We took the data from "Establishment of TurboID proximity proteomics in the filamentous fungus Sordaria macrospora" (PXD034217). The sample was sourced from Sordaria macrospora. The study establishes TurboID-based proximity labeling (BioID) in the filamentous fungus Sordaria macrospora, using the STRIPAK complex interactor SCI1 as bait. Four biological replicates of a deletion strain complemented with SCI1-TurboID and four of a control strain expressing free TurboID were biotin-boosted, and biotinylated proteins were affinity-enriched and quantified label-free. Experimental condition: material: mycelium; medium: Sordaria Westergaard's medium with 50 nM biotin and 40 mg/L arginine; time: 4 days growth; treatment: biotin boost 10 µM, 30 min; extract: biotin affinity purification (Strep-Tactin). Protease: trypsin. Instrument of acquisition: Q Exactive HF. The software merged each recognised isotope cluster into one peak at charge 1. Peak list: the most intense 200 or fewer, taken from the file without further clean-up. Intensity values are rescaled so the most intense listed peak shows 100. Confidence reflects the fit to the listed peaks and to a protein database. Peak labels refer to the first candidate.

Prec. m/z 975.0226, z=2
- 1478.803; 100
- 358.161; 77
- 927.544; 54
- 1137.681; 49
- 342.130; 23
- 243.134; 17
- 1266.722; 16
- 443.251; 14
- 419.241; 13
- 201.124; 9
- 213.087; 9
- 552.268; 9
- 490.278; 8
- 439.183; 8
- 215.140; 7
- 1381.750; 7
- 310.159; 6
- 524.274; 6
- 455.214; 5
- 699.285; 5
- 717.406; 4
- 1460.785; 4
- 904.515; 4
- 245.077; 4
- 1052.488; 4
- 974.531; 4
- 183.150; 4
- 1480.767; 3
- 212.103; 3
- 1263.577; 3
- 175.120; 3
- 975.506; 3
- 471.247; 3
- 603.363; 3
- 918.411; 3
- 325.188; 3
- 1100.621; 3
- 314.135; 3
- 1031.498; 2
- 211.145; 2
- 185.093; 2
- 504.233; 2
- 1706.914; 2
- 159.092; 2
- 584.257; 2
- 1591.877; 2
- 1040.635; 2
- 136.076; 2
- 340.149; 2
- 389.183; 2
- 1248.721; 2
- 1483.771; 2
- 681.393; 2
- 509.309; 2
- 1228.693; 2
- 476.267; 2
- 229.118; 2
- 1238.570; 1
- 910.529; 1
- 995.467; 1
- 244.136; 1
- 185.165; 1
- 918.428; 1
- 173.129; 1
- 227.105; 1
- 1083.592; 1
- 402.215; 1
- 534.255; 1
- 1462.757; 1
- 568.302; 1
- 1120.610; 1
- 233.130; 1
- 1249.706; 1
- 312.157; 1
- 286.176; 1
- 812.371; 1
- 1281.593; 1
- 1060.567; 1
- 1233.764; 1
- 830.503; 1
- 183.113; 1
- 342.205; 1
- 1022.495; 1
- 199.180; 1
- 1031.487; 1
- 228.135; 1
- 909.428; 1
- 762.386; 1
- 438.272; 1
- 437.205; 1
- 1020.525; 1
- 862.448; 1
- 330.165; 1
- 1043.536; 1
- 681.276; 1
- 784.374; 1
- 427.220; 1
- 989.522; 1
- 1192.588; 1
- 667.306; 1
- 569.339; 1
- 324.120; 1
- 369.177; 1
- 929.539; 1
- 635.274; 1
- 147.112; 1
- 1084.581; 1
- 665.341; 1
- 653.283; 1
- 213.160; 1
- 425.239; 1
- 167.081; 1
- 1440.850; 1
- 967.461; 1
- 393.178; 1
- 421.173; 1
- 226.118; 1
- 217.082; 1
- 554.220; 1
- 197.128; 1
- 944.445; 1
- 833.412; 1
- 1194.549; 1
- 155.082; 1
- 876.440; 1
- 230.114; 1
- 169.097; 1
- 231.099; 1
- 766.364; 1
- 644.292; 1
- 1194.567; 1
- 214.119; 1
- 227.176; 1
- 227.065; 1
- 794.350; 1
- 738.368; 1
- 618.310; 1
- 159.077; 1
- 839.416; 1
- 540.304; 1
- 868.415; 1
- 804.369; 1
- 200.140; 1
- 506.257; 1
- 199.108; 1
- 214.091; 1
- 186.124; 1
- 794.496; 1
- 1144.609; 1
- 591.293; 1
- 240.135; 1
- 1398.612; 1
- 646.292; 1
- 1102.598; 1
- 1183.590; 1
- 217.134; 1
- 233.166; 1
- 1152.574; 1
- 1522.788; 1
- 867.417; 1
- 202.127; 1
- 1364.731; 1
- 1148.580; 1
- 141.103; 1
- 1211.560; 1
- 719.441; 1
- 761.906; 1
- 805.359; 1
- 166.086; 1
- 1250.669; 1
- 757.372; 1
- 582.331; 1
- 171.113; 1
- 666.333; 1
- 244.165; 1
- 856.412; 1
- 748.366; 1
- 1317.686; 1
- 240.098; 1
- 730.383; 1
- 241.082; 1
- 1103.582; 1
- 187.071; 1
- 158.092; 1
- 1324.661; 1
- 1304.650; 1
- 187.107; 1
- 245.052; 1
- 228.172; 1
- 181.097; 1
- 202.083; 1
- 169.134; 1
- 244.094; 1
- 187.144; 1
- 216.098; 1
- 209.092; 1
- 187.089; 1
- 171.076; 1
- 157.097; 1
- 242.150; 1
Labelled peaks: y1 at 175.120, y3 at 419.241, y4 at 490.278, y5 at 603.363, y6 at 717.406, y8 at 927.544, y9 at 1040.635, y10 at 1137.681, y10^2 at 569.339, y11 at 1266.722, y12 at 1381.750, y13 at 1478.803, y14 at 1591.877, y15 at 1706.914, b2 at 243.134, b3 at 358.161, b4 at 471.247, b5 at 568.302, b7 at 812.371, b8 at 909.428, y1-17 at 158.092, y3-17 at 402.215, y11-18 at 1248.721, y11-17 at 1249.706, y12-17 at 1364.731, y13-18 at 1460.785, b3-18 at 340.149, a2 at 215.140, a3 at 330.165, a4 at 443.251, a5 at 540.304, a7 at 784.374, int. AP-28 at 141.103, int. AP at 169.097, int. IP-28 at 183.150, int. PD-28 at 185.093, int. EP-28 at 199.108, int. LN-28 at 200.140, int. DI-28 at 201.124, int. EP-18 at 209.092, int. IP at 211.145, int. PD at 213.087, int. ED-28 at 217.082, int. ED-18 at 227.065, int. EP at 227.105, int. LN at 228.135, int. DI at 229.118, int. ED at 245.077, int. PDE-18 at 324.120, int. PLN at 325.188, int. PDE at 342.130, int. IPLN at 438.272, int. PDEP at 439.183, int. EDIP at 455.214, int. PLNLA at 509.309, int. PDEPI at 552.268, int. DI-28 13C at 202.127, int. PD 13C at 214.091, b2 13C at 244.136
Best hit: IEDIPDEPIPLNLAPFR
Confidence in the match: 99%
Other contenders: none in contention
Cleavages seen: 13 of 16
Protein: Glycylpeptide N-tetradecanoyltransferase (SMACR_07452, A0A8S8ZCQ8)
Organism: Sordaria macrospora
Precursor neutral mass: 1948.031 Da
Order taken from the database: I1-E2, P10-L11, P15-F16